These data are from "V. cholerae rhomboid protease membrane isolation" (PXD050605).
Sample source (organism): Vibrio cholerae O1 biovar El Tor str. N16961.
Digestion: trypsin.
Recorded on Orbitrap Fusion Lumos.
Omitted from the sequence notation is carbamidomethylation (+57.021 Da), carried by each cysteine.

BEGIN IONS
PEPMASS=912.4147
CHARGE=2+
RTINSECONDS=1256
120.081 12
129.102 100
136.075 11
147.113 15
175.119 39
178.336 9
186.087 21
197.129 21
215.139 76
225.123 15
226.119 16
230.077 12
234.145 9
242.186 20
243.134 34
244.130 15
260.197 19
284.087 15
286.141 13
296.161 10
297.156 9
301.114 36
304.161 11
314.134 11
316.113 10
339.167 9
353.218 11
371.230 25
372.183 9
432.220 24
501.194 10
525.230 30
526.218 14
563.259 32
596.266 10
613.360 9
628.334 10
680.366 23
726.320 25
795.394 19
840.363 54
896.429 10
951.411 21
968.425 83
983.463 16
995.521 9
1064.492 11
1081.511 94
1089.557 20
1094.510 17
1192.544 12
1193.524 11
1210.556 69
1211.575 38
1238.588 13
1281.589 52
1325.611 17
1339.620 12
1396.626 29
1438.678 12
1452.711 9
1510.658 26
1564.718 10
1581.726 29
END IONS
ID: EIANDAELQNYMQER
Assignment confidence: 99%
Matched intensity: 58%; Bond coverage: 13 of 14; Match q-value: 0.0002; Protein: Lipoprotein, putative (VC_2298, Q9KPR8); Taxon: Vibrio cholerae; Observed mass: 1822.815 Da; Order not shown by the fragments: E1-I2
Labelled peaks:
immonium Y	136.075
y1	175.119
int. AN	186.087
a2	215.139
b2-H2O	225.123
int. ND	230.077
b2	243.134
b3-H2O	296.161
int. AND	301.114
y2	304.161
int. DAE	316.113
y3	432.220
b5-H2O	525.230
b5-NH3	526.218
y4	563.259
b6-H2O	596.266
y5	726.320
y6	840.363
y7-NH3	951.411
y7	968.425
y8-NH3	1064.492
y8	1081.511
y9-H2O	1192.544
y9-NH3	1193.524
y9	1210.556
y10	1281.589
y11	1396.626
y12	1510.658